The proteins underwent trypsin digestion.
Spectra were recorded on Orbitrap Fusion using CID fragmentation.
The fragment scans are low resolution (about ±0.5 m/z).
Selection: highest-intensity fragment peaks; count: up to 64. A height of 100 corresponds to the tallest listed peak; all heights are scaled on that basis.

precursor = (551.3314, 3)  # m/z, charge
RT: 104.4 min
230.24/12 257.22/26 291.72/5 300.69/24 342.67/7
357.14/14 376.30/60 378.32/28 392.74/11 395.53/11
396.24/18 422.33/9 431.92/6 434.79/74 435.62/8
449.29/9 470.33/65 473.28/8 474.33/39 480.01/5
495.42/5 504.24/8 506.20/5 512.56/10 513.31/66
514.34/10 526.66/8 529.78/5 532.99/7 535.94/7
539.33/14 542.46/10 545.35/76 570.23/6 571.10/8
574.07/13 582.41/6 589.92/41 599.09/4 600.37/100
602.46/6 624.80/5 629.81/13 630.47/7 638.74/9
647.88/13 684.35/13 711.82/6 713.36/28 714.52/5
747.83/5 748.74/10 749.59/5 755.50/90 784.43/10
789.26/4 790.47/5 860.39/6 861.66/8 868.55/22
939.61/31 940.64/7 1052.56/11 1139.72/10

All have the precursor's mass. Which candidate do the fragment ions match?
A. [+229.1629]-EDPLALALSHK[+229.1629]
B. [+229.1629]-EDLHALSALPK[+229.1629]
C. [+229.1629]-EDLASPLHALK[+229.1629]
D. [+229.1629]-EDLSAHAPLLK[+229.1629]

The answer is A.

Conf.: very high, 99%
Fragment assignments:
* 376.30 = y1
* 513.31 = y2
* 257.22 = y2++
* 600.37 = y3
* 300.69 = y3++
* 713.36 = y4
* 784.43 = y5
* 392.74 = y5++
* 449.29 = y6++
* 589.92 = y9++
* 647.88 = y10++
* 474.33 = b2
* 684.35 = b4
* 755.50 = b5
* 378.32 = b5++
* 868.55 = b6
* 434.79 = b6++
* 939.61 = b7
* 470.33 = b7++
* 1052.56 = b8
* 1139.72 = b9
* 495.42 = y2-H2O
* 582.41 = y3-H2O
* 629.81 = b10-H2O++
* 638.74 = b10++ or y10-H2O++
* 545.35 = precursor-H2O+++
* 514.34 = y2 iso1
* 714.52 = y4 iso1
* 940.64 = b7 iso1